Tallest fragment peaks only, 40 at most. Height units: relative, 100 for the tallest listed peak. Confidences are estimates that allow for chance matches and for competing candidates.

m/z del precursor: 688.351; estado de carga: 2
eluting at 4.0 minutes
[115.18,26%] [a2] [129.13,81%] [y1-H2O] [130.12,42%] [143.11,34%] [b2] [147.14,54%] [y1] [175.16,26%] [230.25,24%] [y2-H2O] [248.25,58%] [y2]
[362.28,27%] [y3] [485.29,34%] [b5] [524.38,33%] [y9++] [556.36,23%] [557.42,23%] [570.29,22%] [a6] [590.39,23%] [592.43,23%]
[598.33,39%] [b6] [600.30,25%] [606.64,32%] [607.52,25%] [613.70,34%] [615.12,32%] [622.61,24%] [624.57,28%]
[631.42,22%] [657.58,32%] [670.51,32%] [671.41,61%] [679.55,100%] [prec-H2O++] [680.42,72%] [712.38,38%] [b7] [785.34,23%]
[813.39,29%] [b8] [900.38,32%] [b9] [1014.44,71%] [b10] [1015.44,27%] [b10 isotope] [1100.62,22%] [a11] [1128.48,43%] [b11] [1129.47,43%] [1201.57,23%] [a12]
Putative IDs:
* AAADRLNTSNNTK: confident
Modifications: none; Monoisotopic mass: 1374.6852 Da; Matched intensity: 56%; Backbone bonds with an ion: 10 of 12; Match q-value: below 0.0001; Protein match: Endolytic peptidoglycan transglycosylase RlpA (rlpA, Q8XBQ1); Species: Escherichia coli; Residues the ladder does not order: A3-D4

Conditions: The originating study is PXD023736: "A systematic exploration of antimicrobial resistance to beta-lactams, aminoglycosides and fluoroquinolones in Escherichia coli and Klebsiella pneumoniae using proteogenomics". Sample origin: Escherichia coli. Recorded for this sample: material: cell pellet; medium: Mueller-Hinton II broth; time: overnight culture. The digesting enzyme was trypsin. The instrument was Orbitrap Fusion Lumos, and the fragmentation method was HCD. Fragments were measured at unit resolution, so match them within 0.5 m/z.